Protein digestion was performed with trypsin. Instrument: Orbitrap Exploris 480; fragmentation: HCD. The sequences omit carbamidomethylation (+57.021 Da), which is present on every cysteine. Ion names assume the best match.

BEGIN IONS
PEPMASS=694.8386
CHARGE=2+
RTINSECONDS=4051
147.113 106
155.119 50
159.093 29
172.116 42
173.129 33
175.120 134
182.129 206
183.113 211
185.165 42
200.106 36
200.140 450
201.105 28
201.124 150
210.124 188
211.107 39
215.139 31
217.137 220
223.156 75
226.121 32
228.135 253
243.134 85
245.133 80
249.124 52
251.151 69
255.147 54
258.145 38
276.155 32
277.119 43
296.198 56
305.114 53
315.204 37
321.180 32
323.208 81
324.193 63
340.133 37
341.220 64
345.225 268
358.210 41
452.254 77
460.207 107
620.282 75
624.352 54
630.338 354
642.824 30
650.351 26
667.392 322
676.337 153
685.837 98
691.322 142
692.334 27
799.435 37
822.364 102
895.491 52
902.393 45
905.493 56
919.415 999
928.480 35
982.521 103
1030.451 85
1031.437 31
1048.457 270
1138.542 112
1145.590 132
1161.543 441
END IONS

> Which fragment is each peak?
y1 175.120, a2 200.140, b2-H2O 210.124, b2-NH3 211.107, int IE-CO 215.139, b2 228.135, int IE 243.134, b3-H2O 323.208, b3-NH3 324.193, b3 341.220, y3 345.225, b4-H2O 452.254, y8^2+ 460.207, y5 620.282, prec-H2O^2+ 685.837, y6 691.322, y7 822.364, y8-NH3 902.393, y8 919.415, y9-H2O 1030.451, y9-NH3 1031.437, y9 1048.457, y10 1161.543

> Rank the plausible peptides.
QVIEPMACDGLR
Posterior probability: 99%
Other contenders: nothing close

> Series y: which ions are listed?
y1, y3, y5, y6, y7, y8, y9 and y10.